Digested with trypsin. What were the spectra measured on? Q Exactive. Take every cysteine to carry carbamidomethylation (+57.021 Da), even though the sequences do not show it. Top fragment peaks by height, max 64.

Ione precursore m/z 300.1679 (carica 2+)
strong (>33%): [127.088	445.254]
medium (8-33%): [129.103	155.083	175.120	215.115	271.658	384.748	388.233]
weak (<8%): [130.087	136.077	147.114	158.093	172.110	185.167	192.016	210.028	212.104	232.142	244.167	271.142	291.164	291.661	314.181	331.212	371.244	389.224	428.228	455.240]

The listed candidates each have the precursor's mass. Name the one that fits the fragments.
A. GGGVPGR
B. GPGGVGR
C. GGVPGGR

The answer is B, GPGGVGR. Compare the matched b and y ions: 4 for A, 8 for B and 3 for C.

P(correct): 0.99
Interpreted peaks: {"127.088": "a2", "155.083": "b2", "158.093": "y1-NH3", "175.120": "y1", "212.104": "b3", "215.115": "y2-NH3", "232.142": "y2", "271.142": "int GGVG", "271.658": "y6²⁺", "291.164": "p-H2O²⁺", "314.181": "y3-NH3", "331.212": "y3", "388.233": "y4", "428.228": "y5-NH3", "445.254": "y5"}